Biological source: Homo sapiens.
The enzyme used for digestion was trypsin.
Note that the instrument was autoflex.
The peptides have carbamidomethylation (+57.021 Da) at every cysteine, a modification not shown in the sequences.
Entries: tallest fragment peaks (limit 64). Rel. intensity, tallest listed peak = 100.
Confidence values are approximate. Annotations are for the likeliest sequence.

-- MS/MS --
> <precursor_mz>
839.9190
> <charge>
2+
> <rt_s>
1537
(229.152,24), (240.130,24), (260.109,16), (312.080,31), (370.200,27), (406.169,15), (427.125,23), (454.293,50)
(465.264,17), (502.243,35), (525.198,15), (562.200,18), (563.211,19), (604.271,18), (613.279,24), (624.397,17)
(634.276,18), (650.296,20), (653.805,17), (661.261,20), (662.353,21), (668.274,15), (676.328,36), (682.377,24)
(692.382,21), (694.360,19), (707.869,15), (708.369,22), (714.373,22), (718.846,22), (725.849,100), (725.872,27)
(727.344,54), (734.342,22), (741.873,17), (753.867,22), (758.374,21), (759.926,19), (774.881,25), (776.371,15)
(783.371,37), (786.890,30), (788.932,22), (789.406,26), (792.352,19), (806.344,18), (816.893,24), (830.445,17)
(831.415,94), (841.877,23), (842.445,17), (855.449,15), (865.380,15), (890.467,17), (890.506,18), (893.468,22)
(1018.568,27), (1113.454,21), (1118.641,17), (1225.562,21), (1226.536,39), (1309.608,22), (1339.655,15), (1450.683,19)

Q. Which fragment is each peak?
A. 725.85 b12²⁺, 831.42 precursor-NH3²⁺, 454.29 y4, 1018.57 y9, 613.28 b10²⁺, 229.15 y2, 708.37 y12²⁺ iso1, 1225.56 b10, 1450.68 b12, 562.20 b4, 604.27 b10-H2O²⁺, 890.51 y8, 624.40 y6, 707.87 y12²⁺

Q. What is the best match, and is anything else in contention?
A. YTCHVQHEGLPKPL [almost certain]